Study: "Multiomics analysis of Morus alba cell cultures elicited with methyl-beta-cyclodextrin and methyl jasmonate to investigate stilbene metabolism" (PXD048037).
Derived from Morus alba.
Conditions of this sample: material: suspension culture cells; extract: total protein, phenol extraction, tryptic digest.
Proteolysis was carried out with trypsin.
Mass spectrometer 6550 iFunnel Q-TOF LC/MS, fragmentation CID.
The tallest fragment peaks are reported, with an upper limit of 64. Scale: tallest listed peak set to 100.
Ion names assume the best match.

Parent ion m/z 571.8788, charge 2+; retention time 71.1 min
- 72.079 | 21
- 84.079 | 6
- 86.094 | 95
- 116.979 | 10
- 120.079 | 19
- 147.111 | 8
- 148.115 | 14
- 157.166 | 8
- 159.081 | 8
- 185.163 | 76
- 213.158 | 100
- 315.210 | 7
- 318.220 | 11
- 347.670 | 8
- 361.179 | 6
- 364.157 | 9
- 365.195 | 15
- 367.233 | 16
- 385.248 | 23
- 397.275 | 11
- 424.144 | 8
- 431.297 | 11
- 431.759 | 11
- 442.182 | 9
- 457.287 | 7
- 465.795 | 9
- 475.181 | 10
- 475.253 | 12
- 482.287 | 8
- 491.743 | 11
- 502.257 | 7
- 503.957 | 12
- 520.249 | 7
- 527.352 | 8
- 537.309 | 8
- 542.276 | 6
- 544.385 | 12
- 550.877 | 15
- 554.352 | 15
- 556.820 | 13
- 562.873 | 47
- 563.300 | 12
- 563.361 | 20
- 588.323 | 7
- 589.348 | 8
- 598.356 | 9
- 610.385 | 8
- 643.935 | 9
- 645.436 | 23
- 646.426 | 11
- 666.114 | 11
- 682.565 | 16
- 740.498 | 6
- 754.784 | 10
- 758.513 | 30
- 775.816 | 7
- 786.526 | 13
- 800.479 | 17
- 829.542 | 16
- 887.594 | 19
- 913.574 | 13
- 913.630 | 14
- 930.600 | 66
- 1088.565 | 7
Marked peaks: y1 +K = 147.11, y2 +K[Carbamyl] = 318.22, y3 +L = 431.30, y4 +L = 544.39, y5 +T = 645.44, y6 +L = 758.51, y7 +A = 829.54, y8 +T = 930.60, y8++ = 465.80, b2 +VI = 213.16, b4 +TA = 385.25, y4-NH3 = 527.35, y6-H2O = 740.50, y8-NH3 = 913.57, y8-NH3++ = 457.29, b4-H2O = 367.23, a2 = 185.16, precursor-H2O++ = 562.87, precursor-NH3++ = 563.36, V immonium = 72.08, L/I immonium = 86.09
Possible sequences:
1. VITALTLLK[Carbamyl]K (80%)
2. VITALTLLKK[Carbamyl] (10%)
Source protein: Proteasome subunit beta (L484_017699, W9SWZ3) | Location: 115-124 | Neutral mass: 1141.743 Da